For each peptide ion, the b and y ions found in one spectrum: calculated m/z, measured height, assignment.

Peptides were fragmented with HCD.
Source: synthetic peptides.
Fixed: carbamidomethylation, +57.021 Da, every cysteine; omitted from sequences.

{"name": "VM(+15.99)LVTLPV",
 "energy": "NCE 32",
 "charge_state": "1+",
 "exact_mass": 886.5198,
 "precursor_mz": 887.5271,
 "mz": [215.14,247.11,328.22,360.20,459.26,560.31,673.40],
 "relInt": [0.210,0.530,0.050,1.000,0.180,0.180,0.130],
 "annotation": ["y2","b2","y3","b3","b4","b5","b6"]}

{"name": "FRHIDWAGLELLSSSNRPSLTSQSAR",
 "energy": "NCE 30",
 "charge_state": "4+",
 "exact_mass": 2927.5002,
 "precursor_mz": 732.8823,
 "mz": [175.12,304.18,335.18,428.22,441.24,463.74,464.24,492.25,493.25,548.28,548.79,554.32,608.82,613.31,649.33,652.34,669.35,669.85,695.86,726.39,739.37,769.91,795.91,852.46,855.43,916.98,926.46,946.50,973.52,983.48,1002.03,1037.55,1096.57,1225.61,1338.70],
 "relInt": [0.030,0.020,0.030,0.070,0.030,0.080,0.040,0.230,0.050,0.020,0.140,0.030,0.040,0.370,0.020,0.120,0.120,0.170,0.260,0.060,1.000,0.020,0.620,0.360,0.040,0.240,0.090,0.070,0.050,0.140,0.150,0.030,0.050,0.100,0.030],
 "annotation": ["y1","b2","b5++","b6++","b3","b7++","y13+++","b8++","y14+++","y5","b9++","b4","y11++","b10++","y6","y12++","b5","b11++","y13++","b12++","y14++","b13++","y15++","y16++","b6","y17++","b7","y9","y18++","b8","y19++","y20++","b9","b10","b11"]}

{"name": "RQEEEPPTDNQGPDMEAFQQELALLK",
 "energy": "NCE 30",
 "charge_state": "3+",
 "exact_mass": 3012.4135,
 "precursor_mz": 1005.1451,
 "mz": [147.11,260.20,373.28,414.21,444.32,543.25,557.40,662.79,672.29,686.44,691.30,769.35,797.34,814.50,816.92,862.86,927.38,942.56,967.45,1036.44,1082.47,1089.63,1100.47,1160.67,1171.57,1196.52,1289.71,1324.58,1381.60,1420.75,1632.83,1689.85],
 "relInt": [0.090,0.090,0.110,0.060,0.110,0.110,0.070,0.050,1.000,0.060,0.090,0.100,0.020,0.080,0.020,0.030,0.040,0.120,0.080,0.020,0.190,0.200,0.020,0.220,0.120,0.090,0.110,0.120,0.120,0.040,0.040,0.020],
 "annotation": ["y1","y2","y3","b3","y4","b4","y5","b11++","b5","y6","b12++","b6","b14++","y7","y14++","b15++","b16++","y8","b8","b18++","b9","y9","b19++","y10","y21++","b10","y11","b11","b12","y12","y14","y15"]}

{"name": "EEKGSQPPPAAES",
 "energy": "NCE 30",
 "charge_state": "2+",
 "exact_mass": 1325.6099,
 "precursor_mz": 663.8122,
 "mz": [106.05,235.09,259.09,306.13,378.68,427.21,474.22,475.73,511.25,534.77,546.77,571.27,611.29,659.30,668.33,756.35,853.41,1021.49,1068.53,1092.53],
 "relInt": [0.030,0.090,0.020,0.050,0.020,0.140,0.180,0.070,0.280,0.080,0.340,1.000,0.280,0.130,0.220,0.590,0.140,0.150,0.080,0.210],
 "annotation": ["y1","y2","b2","y3","b7++","b8++","y5","b9++","b10++","y11++","b11++","y6","b12++","b6","y7","b7","b8","b10","y11","b11"]}

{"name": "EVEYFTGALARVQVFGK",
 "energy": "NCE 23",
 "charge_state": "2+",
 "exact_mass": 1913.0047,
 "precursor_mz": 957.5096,
 "mz": [147.11,204.13,351.20,358.16,450.27,521.22,578.33,677.40,697.40,732.88,769.34,778.93,782.41,833.50,843.45,855.95,884.46,897.40,904.54,1017.62,1145.68,1246.73,1336.69,1393.80,1464.75,1563.82,1710.89],
 "relInt": [0.120,0.600,1.000,0.180,0.450,0.140,0.140,0.140,0.170,0.150,0.130,0.730,0.190,0.100,0.690,0.140,0.320,0.170,0.390,0.460,0.590,0.630,0.190,0.380,0.180,0.460,0.120],
 "annotation": ["y1","y2","y3","b3","y4","b4","y5","y6","y13++","b13++","b6","y14++","b14++","y7","y15++","b15++","b16++","b8","y8","y9","y11","y12","b12","y13","b13","b14","b15"]}

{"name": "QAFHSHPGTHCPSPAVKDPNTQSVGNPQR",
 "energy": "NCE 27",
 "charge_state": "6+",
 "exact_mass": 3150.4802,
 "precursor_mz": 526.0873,
 "mz": [175.12,200.10,200.62,257.64,269.13,286.15,303.18,400.23,420.85,482.21,484.23,493.75,514.27,538.24,550.75,571.29,630.77,652.30,670.36,708.32,722.81,756.35,757.40,806.86,828.05,856.39],
 "relInt": [0.128,0.026,0.461,0.077,0.077,0.051,0.103,1.000,0.103,0.205,0.026,0.026,0.179,0.103,0.051,0.846,0.128,0.077,0.077,0.103,0.128,0.077,0.179,0.051,0.103,0.051],
 "annotation": ["y1","b2","y3++","y4++","b7+++","y5++","y2","y3","b11+++","b13+++","b4","y9++","y4","b15+++","b10++","y5","b11++","b18+++","y6","b6","b13++","b21+++","y7","b15++","b23+++","b16++"]}

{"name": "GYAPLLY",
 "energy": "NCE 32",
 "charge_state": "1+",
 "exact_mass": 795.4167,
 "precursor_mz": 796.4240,
 "mz": [182.08,221.09,292.13,295.17,389.18,502.27,505.30,615.35],
 "relInt": [0.140,0.300,0.400,0.610,0.380,0.300,1.000,0.230],
 "annotation": ["y1","b2","b3","y2","b4","b5","y4","b6"]}